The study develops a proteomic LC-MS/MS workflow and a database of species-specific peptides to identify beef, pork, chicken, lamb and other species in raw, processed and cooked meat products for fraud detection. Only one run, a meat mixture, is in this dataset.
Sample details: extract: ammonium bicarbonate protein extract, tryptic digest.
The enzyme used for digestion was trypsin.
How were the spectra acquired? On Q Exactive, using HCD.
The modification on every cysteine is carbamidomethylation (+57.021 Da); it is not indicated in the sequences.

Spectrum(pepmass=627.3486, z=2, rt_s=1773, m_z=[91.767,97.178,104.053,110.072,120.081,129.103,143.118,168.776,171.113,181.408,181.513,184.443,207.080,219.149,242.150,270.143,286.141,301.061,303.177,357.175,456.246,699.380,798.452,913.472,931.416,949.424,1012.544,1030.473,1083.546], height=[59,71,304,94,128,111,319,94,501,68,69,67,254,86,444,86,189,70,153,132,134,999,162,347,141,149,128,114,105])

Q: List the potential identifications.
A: VAAVDVPAVEQR
Certainty: very strong

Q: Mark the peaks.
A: 699.380 -> y6, 171.113 -> b2, 242.150 -> b3, 913.472 -> y8, 143.118 -> a2, 286.141 -> int(AVD), 798.452 -> y7, 303.177 -> y2, 456.246 -> b5, 357.175 -> int(VEQ), 1012.544 -> y9

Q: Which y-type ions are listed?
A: y2, y6, y7, y8 and y9.